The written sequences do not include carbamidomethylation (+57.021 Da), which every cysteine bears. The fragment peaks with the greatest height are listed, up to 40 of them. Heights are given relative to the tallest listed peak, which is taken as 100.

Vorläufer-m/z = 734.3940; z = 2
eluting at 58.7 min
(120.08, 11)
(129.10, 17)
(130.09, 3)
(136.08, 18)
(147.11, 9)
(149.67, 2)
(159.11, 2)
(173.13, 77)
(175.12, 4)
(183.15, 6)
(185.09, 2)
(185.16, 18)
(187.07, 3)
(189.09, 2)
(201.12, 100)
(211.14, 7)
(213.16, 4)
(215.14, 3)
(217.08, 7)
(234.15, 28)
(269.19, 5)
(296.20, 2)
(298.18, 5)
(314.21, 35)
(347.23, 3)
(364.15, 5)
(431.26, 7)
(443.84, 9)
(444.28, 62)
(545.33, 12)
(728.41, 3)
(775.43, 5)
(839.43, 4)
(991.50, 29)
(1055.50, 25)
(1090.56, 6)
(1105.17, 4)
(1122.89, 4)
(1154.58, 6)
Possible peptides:
1. SLLVSEFM(ox)TPISK	99%
Mods: oxidation on M8 | Chemical formula: C66H110N14O21S | Monoisotopic mass: 1466.7691 Da | Precursor error: +3.0 ppm | Explained intensity: 82% | Backbone bonds with an ion: 9 of 12 | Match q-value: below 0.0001 | From protein: IMP dehydrogenase (FUT82_03890, A0A0B7H1R5) | Location: 160-172 | Observed mass: 1466.773 Da | Stretches of unproven order: S1-L2, S5-E6, F7-M8
Annotation: 120.08 is immonium F | 129.10 is y(1)-H2O | 130.09 is y(1)-NH3 | 147.11 is y(1) | 173.13 is a(2) | 183.15 is int(PI-CO) | 185.16 is int(LV-CO) | 189.09 is int(SE-CO) | 201.12 is b(2) | 211.14 is int(PI) | 213.16 is int(LV) | 217.08 is int(SE) | 234.15 is y(2) | 296.20 is b(3)-H2O | 298.18 is int(PIS) | 314.21 is b(3) | 347.23 is y(3) | 364.15 is int(SEF) | 444.28 is y(4) | 545.33 is y(5) | 775.43 is y(7)-CH4SO | 839.43 is y(7) | 1055.50 is y(9) | 1154.58 is y(10)

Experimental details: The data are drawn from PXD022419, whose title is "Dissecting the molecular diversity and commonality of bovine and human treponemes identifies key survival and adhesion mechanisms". Experimental condition: material: cell pellet. Peptides were produced with trypsin as the protease. The measurements were made on Q Exactive.